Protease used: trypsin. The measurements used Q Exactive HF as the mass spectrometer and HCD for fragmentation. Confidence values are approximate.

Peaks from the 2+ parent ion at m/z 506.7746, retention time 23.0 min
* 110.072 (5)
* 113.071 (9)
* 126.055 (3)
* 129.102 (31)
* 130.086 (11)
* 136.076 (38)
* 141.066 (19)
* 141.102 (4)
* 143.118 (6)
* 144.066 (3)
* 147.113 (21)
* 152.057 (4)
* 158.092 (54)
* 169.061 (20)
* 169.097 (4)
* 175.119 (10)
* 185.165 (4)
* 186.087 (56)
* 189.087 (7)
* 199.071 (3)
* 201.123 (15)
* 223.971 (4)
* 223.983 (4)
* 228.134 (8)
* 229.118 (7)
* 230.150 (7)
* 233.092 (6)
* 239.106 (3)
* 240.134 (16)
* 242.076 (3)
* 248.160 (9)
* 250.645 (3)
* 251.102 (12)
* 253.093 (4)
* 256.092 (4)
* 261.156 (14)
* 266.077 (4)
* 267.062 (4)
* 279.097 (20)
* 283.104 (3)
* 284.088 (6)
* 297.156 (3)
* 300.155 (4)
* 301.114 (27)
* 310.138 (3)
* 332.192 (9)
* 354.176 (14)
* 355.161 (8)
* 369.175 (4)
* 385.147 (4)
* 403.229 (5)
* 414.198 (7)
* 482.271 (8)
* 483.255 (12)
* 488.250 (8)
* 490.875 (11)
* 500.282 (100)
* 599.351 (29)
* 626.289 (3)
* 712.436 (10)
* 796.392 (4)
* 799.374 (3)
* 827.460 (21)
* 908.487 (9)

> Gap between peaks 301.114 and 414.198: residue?
A difference of 113.084 is observed; it matches leucine or isoleucine (L/I), residue mass 113.084.

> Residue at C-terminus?
Lysine, written K.

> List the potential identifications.
1. NADIVPAANK (prob. 99%)

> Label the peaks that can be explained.
129.102 = y1-H2O; 130.086 = y1-NH3; 141.102 = internal-PA-CO; 147.113 = y1; 158.092 = a2; 169.061 = b2-NH3; 169.097 = internal-PA; 186.087 = b2; 201.123 = internal-DI-CO; 229.118 = internal-DI; 240.134 = internal-PAA; 250.645 = y5++; 261.156 = y2; 283.104 = b3-H2O; 284.088 = b3-NH3; 300.155 = internal-ADI; 301.114 = b3; 332.192 = y3; 354.176 = internal-PAAN; 403.229 = y4; 414.198 = b4; 483.255 = y5-NH3; 500.282 = y5; 599.351 = y6; 712.436 = y7; 827.460 = y8

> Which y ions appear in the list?
y1, y2, y3, y4, y5, y6, y7 and y8.

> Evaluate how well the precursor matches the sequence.
Theory gives m/z 506.7747; the error is then -0.3 ppm.